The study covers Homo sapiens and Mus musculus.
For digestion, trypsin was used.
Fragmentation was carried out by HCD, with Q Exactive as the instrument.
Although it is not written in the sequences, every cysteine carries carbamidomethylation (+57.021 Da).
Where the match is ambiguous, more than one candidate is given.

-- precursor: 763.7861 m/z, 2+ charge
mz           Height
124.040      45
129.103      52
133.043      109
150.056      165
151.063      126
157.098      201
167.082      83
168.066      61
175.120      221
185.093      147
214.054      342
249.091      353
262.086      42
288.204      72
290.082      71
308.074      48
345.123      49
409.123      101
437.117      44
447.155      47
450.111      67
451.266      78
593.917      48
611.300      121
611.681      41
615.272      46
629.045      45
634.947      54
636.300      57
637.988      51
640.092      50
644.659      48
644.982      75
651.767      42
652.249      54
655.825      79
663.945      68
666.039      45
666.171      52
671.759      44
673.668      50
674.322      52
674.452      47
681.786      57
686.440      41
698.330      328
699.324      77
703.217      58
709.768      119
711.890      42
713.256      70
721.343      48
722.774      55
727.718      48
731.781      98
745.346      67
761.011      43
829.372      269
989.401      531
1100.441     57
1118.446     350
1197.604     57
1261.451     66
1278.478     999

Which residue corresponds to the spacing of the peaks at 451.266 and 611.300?
Spacing 160.034 -> cysteine (C) with carbamidomethylation, residue mass 160.031.

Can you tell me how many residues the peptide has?
It contains 11 residues.

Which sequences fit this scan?
TM[Oxidation]CECMSCYLR (99%)

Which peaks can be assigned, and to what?
imm C(cam) 133.043; y1 175.120; b2-CH4SO 185.093; b2 249.091; int(CE-CO) 262.086; y2 288.204; int(CE) 290.082; int(M[Oxidation]C) 308.074; b3-CH4SO 345.123; b3 409.123; int(M[Oxidation]CE) 437.117; int(CEC) 450.111; y3 451.266; y4 611.300; y5 698.330; y10 2+ 713.256; precursor-CH4SO 2+ 731.781; y6 829.372; y7 989.401; y8-H2O 1100.441; y8 1118.446; y9-NH3 1261.451; y9 1278.478

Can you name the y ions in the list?
y1, y2, y3, y4, y5, y6, y7, y8, y9 and y10.

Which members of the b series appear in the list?
b2 and b3.

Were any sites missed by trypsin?
None were missed.

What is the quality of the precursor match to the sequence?
Calculation gives m/z 763.7819, hence an error of +5.5 ppm.